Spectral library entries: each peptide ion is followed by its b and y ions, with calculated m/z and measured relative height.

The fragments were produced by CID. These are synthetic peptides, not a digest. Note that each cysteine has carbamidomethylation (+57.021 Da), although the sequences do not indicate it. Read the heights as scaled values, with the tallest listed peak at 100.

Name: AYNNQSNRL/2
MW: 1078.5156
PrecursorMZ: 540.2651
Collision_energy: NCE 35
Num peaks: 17
235.108 21 b2
288.203 16 y2
349.151 15 b3
366.193 3 y6^2
402.246 29 y3
423.215 66 y7^2
463.194 16 b4
474.718 45 b8^2
489.278 100 y4
504.746 16 y8^2
591.252 34 b5
617.337 32 y5
678.284 6 b6
731.379 45 y6
792.327 3 b7
845.422 71 y7
948.428 2 b8

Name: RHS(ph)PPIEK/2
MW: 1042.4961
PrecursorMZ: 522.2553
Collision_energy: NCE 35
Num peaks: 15
276.155 5 y2
279.613 1 b4^2
294.167 29 b2
375.675 2 y6^2
389.239 2 y3
444.205 2 y7^2
449.203 7 b7^2
461.166 7 b3
486.292 9 y4
583.345 100 y5
655.271 1 b5
750.343 16 y6
768.355 6 b6
887.402 1 y7
897.398 13 b7

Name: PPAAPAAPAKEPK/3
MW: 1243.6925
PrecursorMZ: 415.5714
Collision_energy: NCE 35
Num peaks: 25
147.113 4 y1
187.108 5 y3^2
195.113 5 b2
244.166 74 y2
266.150 2 b3
335.200 100 y6^2
337.187 13 b4
370.719 9 y7^2
373.208 4 y3
406.237 3 y8^2
436.753 5 b10^2
454.764 7 y9^2
490.282 5 y10^2
501.303 82 y4
505.277 41 b6
525.801 10 y11^2
549.801 5 b12^2
572.340 9 y5
574.327 29 y12^2
576.314 70 b7
669.393 35 y6
740.430 1 y7
744.404 11 b9
872.499 1 b10
908.520 2 y9

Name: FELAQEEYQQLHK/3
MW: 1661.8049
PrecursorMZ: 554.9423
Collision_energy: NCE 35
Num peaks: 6
277.118 13 b2
390.202 2 b3
601.794 2 y9^2
637.312 12 y10^2
693.854 100 y11^2
758.857 10 b12^2

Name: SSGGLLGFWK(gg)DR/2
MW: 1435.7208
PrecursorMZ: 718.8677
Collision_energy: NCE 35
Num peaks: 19
289.114 2 b4
290.146 6 y2
402.198 8 b5
461.730 1 y6^2
515.282 10 b6
518.272 4 y7^2
532.284 19 y3
572.304 3 b7
574.814 5 y8^2
603.325 5 y9^2
631.836 18 y10^2
675.352 5 y11^2
865.432 21 y5
905.452 4 b9
922.453 100 y6
1035.537 37 y7
1147.589 6 b10
1148.621 4 y8
1262.664 5 y10

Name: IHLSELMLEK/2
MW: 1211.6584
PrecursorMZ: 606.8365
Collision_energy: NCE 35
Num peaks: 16
251.150 38 b2
276.155 1 y2
364.234 24 b3
389.239 3 y3
451.266 1 b4
520.280 4 y4
550.294 59 y9^2
580.309 4 b5
633.364 5 y5
693.393 3 b6
762.407 4 y6
824.433 4 b7
849.439 44 y7
937.518 4 b8
962.523 100 y8
1066.560 5 b9